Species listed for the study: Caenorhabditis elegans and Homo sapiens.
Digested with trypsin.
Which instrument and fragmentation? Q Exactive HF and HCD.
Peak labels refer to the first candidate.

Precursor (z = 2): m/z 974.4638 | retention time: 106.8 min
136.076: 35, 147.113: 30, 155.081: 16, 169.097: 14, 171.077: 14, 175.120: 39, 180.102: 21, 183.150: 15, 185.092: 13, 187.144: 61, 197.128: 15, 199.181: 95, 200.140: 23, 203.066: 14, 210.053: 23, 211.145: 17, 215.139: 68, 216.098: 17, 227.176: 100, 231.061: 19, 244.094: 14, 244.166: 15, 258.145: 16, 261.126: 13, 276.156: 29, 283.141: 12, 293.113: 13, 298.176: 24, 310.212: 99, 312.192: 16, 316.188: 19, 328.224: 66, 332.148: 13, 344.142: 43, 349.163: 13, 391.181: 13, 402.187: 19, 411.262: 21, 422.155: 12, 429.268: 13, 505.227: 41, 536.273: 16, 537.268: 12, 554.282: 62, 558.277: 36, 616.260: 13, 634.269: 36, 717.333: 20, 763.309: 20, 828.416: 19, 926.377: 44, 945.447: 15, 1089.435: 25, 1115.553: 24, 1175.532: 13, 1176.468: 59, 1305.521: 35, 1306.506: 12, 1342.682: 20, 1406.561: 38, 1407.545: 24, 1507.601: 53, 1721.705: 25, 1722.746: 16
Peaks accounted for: 136.076 -> immonium Y; 147.113 -> y1; 187.144 -> internal LT-CO; 197.128 -> internal LT-H2O; 199.181 -> a2; 215.139 -> internal LT; 216.098 -> internal EN-CO; 227.176 -> b2; 244.094 -> internal EN; 258.145 -> y2-H2O; 276.156 -> y2; 293.113 -> internal YE; 298.176 -> internal TLT-H2O; 310.212 -> b3-H2O; 316.188 -> internal TLT; 328.224 -> b3; 332.148 -> internal TTE; 391.181 -> y3; 422.155 -> internal YEE; 429.268 -> internal LTLT; 505.227 -> y4; 616.260 -> y5-H2O; 634.269 -> y5; 763.309 -> y6; 926.377 -> y7; 1089.435 -> y8; 1176.468 -> y9; 1305.521 -> y10; 1406.561 -> y11; 1507.601 -> y12
First choice: LLTLTTESYYEENDEK (confident)
Modified residues: none
Formula: C85H130N18O34
Matched intensity: 62%
Precursor neutral mass: 1946.913 Da
Peptide ends: one end was not made by the enzyme